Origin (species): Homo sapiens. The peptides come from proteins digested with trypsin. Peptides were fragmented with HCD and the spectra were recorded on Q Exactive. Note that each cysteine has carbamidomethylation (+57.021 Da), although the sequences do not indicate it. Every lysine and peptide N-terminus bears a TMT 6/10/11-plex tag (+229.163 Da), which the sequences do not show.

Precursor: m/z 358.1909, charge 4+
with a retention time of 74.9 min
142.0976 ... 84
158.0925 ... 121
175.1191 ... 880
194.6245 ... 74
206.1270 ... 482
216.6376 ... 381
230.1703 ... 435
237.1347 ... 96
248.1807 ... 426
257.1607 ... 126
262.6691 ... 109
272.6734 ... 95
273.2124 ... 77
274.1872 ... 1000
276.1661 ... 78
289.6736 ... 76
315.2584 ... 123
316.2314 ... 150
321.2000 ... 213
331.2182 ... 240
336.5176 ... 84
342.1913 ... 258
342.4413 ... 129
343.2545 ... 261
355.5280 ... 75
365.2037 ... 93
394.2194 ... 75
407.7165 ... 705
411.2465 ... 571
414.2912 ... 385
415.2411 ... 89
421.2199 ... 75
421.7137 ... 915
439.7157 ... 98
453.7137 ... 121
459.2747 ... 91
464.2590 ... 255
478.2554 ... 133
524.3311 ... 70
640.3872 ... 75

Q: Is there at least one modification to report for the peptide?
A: Modified: yes (oxidation on M2).

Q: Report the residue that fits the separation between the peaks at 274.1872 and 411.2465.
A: The gap amounts to 137.0593; the matching residue is histidine (H) at residue mass 137.0589.

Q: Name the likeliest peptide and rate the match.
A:
  EM[Oxidation]RDELHVR (0.99)

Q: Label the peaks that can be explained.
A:
m/z 175.1191: y1+
m/z 274.1872: y2+
m/z 411.2465: y3+
m/z 206.1270: y3++
m/z 524.3311: y4+
m/z 262.6691: y4++
m/z 453.7137: b5++
m/z 158.0925: y1-NH3+
m/z 257.1607: y2-NH3+
m/z 394.2194: y3-NH3+
m/z 331.2182: a1+
m/z 478.2554: a2+
m/z 342.1913: p-CH4SO++++
m/z 230.1703: cleaved tag
m/z 342.4413: p-CH4SO++++ iso1

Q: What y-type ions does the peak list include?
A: y1, y2, y3 and y4.

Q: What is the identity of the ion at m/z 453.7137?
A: The identity of the m/z 453.7137 peak is b5++: the first 5 residues (EMRDE), charge 2+.